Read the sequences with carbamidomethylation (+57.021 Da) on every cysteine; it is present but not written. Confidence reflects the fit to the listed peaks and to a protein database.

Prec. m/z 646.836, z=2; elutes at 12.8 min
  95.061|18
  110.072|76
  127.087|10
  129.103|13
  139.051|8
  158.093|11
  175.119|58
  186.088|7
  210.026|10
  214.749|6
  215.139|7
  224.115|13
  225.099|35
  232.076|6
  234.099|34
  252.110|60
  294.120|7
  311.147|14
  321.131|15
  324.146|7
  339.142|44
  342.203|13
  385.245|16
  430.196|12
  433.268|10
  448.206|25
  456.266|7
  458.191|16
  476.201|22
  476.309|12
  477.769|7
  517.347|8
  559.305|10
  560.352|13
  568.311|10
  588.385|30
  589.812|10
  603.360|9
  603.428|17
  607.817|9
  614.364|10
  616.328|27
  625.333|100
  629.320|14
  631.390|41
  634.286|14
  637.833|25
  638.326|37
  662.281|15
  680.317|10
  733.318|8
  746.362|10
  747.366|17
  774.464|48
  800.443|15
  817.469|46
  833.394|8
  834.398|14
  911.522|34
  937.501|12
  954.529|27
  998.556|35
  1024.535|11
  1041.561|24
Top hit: GGHSHWATIK[Carbamyl]R
Conf.: 85%
Elemental formula: C56H85N21O15
Share of listed intensity explained: 57%
Backbone bonds with an ion: 7 of 10
Observed mass: 1291.657 Da
Ions assigned: y1 at 175.12, y4 at 560.35, y5 at 631.39, y6 at 817.47, y7 at 954.53, y7^2+ at 477.77, y8 at 1041.56, y9^2+ at 589.81, b3 at 252.11, b4 at 339.14, b5 at 476.20, b6 at 662.28, b7 at 733.32, y1-17 at 158.09, y5-17 at 614.36, y6-17 at 800.44, y7-17 at 937.50, y8-17 at 1024.54, b3-18 at 234.10, b4-18 at 321.13, b5-18 at 458.19, a3 at 224.12, a4 at 311.15, a5 at 448.21, a6 at 634.29, precursor-18^2+ at 637.83, precursor-17^2+ at 638.33, int. TI at 215.14, int. HS at 225.10, int. HW at 324.15, imm. H at 110.07

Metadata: Sample source (organism): Candidatus Nitrospira inopinata. The sample was digested using trypsin. Instrument: Q Exactive HF, HCD.